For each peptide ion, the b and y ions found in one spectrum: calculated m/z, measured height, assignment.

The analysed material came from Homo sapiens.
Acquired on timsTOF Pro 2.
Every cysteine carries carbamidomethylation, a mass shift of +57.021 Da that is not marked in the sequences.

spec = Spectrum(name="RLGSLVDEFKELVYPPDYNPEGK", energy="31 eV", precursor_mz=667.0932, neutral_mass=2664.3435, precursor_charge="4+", masses=[508.738, 694.383, 414.246, 527.330, 430.230, 460.211, 707.336, 743.917, 825.448, 919.416, 637.841, 1016.468, 1017.536], heights=[100.0, 91.5, 90.8, 80.9, 70.2, 66.0, 65.2, 65.2, 56.7, 54.6, 52.5, 50.3, 31.2], annotation=["y(9)++", "b(12)++", "b(4)", "b(5)", "y(4)", "y(8)++", "y(6)", "b(13)++", "b(14)++", "y(8)", "b(11)++", "y(9)", "b(9)"])

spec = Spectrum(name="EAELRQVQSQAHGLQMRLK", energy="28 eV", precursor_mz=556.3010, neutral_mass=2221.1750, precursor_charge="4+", masses=[634.848, 491.784, 698.878, 812.441, 527.303, 591.332, 477.754, 1268.689, 727.373, 547.338, 788.481, 675.397, 423.255, 982.561, 585.299, 748.412, 845.503, 330.130, 826.442, 620.818, 416.298], heights=[100.0, 79.6, 68.7, 48.0, 34.8, 32.9, 32.3, 28.8, 28.5, 28.2, 26.0, 24.1, 19.1, 18.2, 17.9, 15.4, 15.1, 12.5, 11.6, 6.9, 3.4], annotation=["y(11)++", "y(8)++", "y(12)++", "y(14)++", "y(9)++", "y(10)++", "b(8)++", "y(11)", "b(6)", "y(4)", "y(6)", "y(5)", "y(7)++", "y(8)", "b(10)++", "y(13)++", "y(7)", "b(3)", "b(7)", "b(11)++", "y(3)"])

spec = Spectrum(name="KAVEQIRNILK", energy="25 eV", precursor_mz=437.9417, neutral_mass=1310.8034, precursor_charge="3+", masses=[442.787, 413.251, 592.362, 556.843, 470.272, 244.166, 825.494, 526.814, 1013.610], heights=[100.0, 94.6, 93.9, 79.6, 75.5, 72.8, 60.5, 55.8, 55.1], annotation=["y(7)++", "b(7)++", "y(10)++", "y(9)++", "b(8)++", "y(4)++", "b(7)", "b(9)++", "y(8)"])

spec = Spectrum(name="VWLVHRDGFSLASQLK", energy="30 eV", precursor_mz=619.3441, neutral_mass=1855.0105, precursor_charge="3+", masses=[785.939, 729.397, 679.862, 286.155, 655.854, 599.312, 555.796, 746.441, 691.372, 611.333, 399.239, 1065.557, 546.325, 659.409, 906.494, 893.509, 482.262, 798.918, 878.978], heights=[100.0, 67.6, 57.7, 50.1, 43.7, 38.2, 36.2, 33.8, 32.1, 28.7, 25.9, 25.2, 23.9, 21.2, 20.1, 14.3, 9.6, 7.2, 6.5], annotation=["y(14)++", "y(13)++", "y(12)++", "b(2)", "b(11)++", "b(10)++", "b(9)++", "y(7)", "b(12)++", "y(11)++", "b(3)", "y(10)", "y(5)", "y(6)", "b(7)", "y(8)", "b(8)++", "b(14)++", "y(15)++"])

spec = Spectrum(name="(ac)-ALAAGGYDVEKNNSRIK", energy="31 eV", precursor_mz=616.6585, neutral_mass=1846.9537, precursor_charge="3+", masses=[711.870, 859.511, 544.315, 616.301, 601.828, 683.360, 494.780, 426.235, 646.320, 617.373, 731.416, 988.553, 503.330, 673.323, 761.346, 1087.622, 1202.649], heights=[100.0, 85.5, 53.7, 48.2, 41.2, 35.7, 33.7, 33.3, 28.2, 27.1, 26.3, 19.6, 18.0, 16.1, 16.1, 16.1, 4.3], annotation=["y(12)++", "y(7)", "y(9)++", "b(12)++", "y(10)++", "y(11)++", "y(8)++", "b(5)", "b(7)", "y(5)", "y(6)", "y(8)", "y(4)", "b(13)++", "b(8)", "y(9)", "y(10)"])

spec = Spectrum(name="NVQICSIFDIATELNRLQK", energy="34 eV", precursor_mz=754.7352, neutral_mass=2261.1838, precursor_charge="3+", masses=[342.177, 1025.043, 771.484, 961.014, 536.809, 593.351, 904.472, 780.941, 544.357, 824.457, 702.324, 1074.578, 214.119, 724.399, 615.292, 900.526, 962.476, 1001.574, 1261.625, 1077.503, 658.399, 455.261, 1072.611, 1300.722, 1185.695], heights=[100.0, 71.3, 56.0, 44.6, 35.4, 33.3, 33.3, 29.0, 27.5, 26.1, 24.4, 22.3, 20.0, 19.4, 17.4, 16.2, 15.9, 15.1, 11.3, 10.1, 8.7, 6.7, 6.4, 5.2, 2.6], annotation=["b(3)", "y(17)++", "y(6)", "y(16)++", "y(9)++", "y(10)++", "y(15)++", "y(13)++", "y(4)", "y(14)++", "b(6)", "y(18)++", "b(2)", "y(12)++", "b(5)", "y(7)", "b(8)", "y(8)", "b(11)", "b(9)", "y(5)", "b(4)", "y(9)", "y(11)", "y(10)"])

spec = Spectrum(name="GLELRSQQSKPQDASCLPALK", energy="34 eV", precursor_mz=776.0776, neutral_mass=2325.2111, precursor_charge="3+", masses=[999.522, 1034.018, 1090.560, 949.973, 701.401, 600.308, 859.471, 957.497, 676.868, 428.287, 1127.617, 893.431, 784.431, 879.446, 912.490, 788.433, 1199.609, 564.312, 734.381], heights=[100.0, 79.1, 79.1, 72.8, 70.9, 65.2, 57.0, 56.3, 55.1, 52.5, 51.3, 50.6, 46.8, 30.4, 29.1, 28.5, 26.0, 21.5, 12.7], annotation=["b(9)", "b(19)++", "b(20)++", "b(17)++", "y(6)", "y(11)++", "y(8)", "y(17)++", "b(12)++", "y(4)", "b(10)", "b(16)++", "b(7)", "y(16)++", "b(8)", "y(7)", "y(11)", "b(10)++", "b(13)++"])

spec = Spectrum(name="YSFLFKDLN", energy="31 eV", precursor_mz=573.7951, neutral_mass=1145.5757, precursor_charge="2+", masses=[636.335, 749.419, 896.488, 251.103, 983.520, 489.267, 1014.529, 398.171, 786.419, 511.255, 901.445], heights=[100.0, 89.9, 53.3, 41.1, 34.2, 31.7, 25.1, 21.3, 21.3, 17.1, 15.0], annotation=["y(5)", "y(6)", "y(7)", "b(2)", "y(8)", "y(4)", "b(8)", "b(3)", "b(6)", "b(4)", "b(7)"])